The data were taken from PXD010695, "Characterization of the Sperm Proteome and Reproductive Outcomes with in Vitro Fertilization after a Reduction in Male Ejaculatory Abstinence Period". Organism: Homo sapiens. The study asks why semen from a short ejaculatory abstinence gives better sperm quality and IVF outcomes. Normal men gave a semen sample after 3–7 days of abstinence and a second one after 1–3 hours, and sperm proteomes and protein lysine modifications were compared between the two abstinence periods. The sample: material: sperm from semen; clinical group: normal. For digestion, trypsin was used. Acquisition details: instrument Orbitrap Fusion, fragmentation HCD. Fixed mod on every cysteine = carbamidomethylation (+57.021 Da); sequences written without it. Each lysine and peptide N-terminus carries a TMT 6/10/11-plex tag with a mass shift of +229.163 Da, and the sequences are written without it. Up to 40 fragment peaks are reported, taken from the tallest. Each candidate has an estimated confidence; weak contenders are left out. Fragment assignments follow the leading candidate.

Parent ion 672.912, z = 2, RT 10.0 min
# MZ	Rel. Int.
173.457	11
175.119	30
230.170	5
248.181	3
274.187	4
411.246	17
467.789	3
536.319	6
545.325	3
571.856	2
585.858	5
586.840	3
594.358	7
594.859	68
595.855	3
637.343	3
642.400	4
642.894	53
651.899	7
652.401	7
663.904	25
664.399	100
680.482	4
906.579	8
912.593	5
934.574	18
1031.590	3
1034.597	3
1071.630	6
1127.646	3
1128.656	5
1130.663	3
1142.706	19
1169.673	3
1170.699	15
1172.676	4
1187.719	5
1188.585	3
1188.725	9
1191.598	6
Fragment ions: y1 = 175.12, whole tag = 230.17, y2 = 274.19, y3 = 411.25, b4++ = 467.79, b5++ = 536.32, b6++ = 585.86, prec-H2O++ = 663.90, prec-NH3++ = 664.40, a4 = 906.58, b4 = 934.57, b5 = 1071.63, a6 = 1142.71, b6 = 1170.70
Interpretation: KVPEHVR, carrying a sodium ion in place of a proton (+21.982 Da) at an undetermined site (80%); FEKAHVR (5%)